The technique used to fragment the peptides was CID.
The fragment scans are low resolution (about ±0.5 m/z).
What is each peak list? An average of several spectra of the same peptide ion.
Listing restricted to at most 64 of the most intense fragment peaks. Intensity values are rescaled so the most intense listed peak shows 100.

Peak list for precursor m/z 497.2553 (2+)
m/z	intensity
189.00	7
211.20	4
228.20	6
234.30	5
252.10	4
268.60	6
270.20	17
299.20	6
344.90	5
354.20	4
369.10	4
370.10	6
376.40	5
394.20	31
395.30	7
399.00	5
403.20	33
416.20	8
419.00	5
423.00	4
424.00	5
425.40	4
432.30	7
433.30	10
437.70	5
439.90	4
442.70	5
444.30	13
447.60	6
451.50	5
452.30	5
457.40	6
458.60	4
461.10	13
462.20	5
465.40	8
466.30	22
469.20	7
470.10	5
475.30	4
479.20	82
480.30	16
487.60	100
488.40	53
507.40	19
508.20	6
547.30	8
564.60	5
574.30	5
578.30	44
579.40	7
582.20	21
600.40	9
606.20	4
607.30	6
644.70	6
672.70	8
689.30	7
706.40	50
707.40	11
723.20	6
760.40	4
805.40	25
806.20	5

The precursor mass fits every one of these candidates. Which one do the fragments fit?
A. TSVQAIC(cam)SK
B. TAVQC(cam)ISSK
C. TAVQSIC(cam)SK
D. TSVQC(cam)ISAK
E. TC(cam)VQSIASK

Choice A, TSVQAIC(cam)SK.

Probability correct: 0.99
Ion assignments: y2 at 234.30, b3-H2O at 270.20, y3 at 394.20, y3 isotope at 395.30, y7 2+ at 403.20, b4 at 416.20, b5-H2O at 469.20, y4 at 507.40, y4 isotope at 508.20, y5 at 578.30, y5 isotope at 579.40, b6 at 600.40, y6 at 706.40, y6 isotope at 707.40, b7 at 760.40, y7 at 805.40